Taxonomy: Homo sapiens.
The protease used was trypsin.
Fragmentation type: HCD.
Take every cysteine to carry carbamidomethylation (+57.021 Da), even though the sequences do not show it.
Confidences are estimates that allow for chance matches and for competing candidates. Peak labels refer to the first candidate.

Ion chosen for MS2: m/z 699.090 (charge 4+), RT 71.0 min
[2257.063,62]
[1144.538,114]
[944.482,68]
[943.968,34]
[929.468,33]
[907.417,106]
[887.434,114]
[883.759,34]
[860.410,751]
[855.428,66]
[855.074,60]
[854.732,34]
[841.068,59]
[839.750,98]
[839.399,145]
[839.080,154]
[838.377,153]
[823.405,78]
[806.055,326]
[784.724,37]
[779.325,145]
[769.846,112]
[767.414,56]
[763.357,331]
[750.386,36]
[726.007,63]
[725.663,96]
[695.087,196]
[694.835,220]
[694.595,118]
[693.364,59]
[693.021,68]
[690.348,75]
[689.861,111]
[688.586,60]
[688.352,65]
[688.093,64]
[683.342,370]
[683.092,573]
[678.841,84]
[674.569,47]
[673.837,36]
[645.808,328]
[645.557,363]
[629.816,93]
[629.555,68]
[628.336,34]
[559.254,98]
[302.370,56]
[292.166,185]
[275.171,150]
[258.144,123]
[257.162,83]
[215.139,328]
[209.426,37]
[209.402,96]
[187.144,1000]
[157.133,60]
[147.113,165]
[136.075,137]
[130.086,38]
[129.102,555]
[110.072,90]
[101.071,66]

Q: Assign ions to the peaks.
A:
101.071	immonium Q
110.072	immonium H
129.102	y1-18
130.086	y1-17
136.075	immonium Y
147.113	y1
187.144	a2
215.139	b2
257.162	y2-18
258.144	y2-17
275.171	y2
292.166	internal YK
559.254	y13^3
628.336	b10^2
645.557	y20^4
645.808	y20^4 isotope
683.092	prec-64^4
683.342	prec-64^4 isotope
694.595	prec-18^4
694.835	prec-17^4
695.087	prec-17^4 isotope
725.663	y17^3
763.357	y18^3
769.846	y12^2
779.325	y6
806.055	y19^3
823.405	b13^2
838.377	y13^2
860.410	y20^3
887.434	b14^2
907.417	y7
943.968	b15^2
1144.538	y18^2

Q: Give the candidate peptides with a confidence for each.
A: TIYKLEEQLHNEM[Oxidation]QLKDEMEQK
Chance of being right: 99%
Other possibilities: none close